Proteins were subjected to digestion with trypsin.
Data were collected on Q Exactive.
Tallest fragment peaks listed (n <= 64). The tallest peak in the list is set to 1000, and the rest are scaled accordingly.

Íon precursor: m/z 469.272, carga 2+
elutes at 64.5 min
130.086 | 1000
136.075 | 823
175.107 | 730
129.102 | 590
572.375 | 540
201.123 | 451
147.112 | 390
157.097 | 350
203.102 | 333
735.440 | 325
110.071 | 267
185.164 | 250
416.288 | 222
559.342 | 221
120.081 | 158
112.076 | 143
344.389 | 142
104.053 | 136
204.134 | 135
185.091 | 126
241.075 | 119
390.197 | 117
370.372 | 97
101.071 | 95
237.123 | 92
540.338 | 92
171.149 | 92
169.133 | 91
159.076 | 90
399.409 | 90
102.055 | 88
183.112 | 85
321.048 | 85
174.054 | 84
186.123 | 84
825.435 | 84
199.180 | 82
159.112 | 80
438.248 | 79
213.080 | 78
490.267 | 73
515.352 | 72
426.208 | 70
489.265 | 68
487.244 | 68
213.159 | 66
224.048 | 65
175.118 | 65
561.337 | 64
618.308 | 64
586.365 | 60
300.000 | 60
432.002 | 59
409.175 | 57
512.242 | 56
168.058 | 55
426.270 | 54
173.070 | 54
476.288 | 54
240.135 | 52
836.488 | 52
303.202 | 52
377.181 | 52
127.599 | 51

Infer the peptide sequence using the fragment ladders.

Precursor m/z 469.272 at 2+ works out to 936.529 Da neutral mass.

y ladder, starting at 19.018 for water plus a proton, read from the C-terminus:
y1 147.112: +128.094 = K
y? 303.202: +156.090 = a gap (could be R, or G + V, in either order)
y? 416.288: +113.086 = L/I
y? 515.352: +99.064 = V
y? 572.375: +57.023 = G
y? 735.440: +163.065 = Y
y? 836.488: +101.048 = T
From the end of the y ladder to the whole peptide (MH+): 101.05 = T

Together the steps give TTYGVL(156.090 Da)K, with each open stretch written as its mass. Each L may be isoleucine.

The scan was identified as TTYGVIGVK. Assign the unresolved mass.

The gap of 156.090 is GV, calculated 156.090.
The peptide's calculated mass is 936.528 Da.

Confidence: near certain, 98%
Peak assignments:
129.102,y1-H2O
130.086,y1-NH3
136.075,immonium Y
147.112,y1
157.097,int GV
175.107,a2
185.091,b2-H2O
185.164,int VI-CO
203.102,b2
213.159,int VI
303.202,y3
416.288,y4
515.352,y5
572.375,y6
735.440,y7
836.488,y8